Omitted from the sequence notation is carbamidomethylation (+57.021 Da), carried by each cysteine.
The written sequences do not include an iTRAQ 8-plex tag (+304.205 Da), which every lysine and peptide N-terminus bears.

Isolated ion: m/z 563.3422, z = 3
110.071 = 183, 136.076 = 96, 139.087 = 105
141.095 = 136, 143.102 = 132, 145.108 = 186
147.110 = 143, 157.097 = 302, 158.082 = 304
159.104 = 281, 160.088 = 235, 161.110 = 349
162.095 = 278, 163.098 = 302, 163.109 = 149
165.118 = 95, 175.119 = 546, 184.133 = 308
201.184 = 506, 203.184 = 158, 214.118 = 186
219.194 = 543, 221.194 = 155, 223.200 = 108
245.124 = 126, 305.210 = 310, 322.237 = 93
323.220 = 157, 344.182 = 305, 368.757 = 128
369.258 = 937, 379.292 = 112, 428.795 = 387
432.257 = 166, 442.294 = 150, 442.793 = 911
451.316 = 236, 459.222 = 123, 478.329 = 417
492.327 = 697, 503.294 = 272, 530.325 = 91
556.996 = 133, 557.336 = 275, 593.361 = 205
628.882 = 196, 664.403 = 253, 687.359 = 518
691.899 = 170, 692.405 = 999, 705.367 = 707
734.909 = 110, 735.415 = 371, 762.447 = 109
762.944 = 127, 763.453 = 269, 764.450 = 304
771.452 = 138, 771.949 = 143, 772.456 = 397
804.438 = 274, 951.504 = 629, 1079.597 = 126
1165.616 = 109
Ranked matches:
1) KFVW[Oxidation]AAVSR (confidence 90%)
Matched intensity: 41%
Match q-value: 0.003
Protein: Iron starvation induced protein (ISIP1, B7GA90)
Taxon: Phaeodactylum tricornutum
Observed mass: 1687.005 Da
Order not shown by the fragments: V7-S8
Peak identities:
175.119	y1
245.124	y2-NH3
305.210	intact tag
344.182	y6-H2O²⁺
369.258	b1²⁺
432.257	y4
442.793	b2²⁺
492.327	b3²⁺
503.294	y5
557.336	parent-H2O³⁺
593.361	b4²⁺
628.882	b5²⁺
664.403	b6²⁺
687.359	y6-H2O
705.367	y6
804.438	y7
951.504	y8

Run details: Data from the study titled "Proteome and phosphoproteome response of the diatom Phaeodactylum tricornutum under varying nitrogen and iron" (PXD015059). Sample species: Phaeodactylum tricornutum. Sample conditions: material: cells. Cleavage enzyme: trypsin. The instrument was LTQ Orbitrap Velos.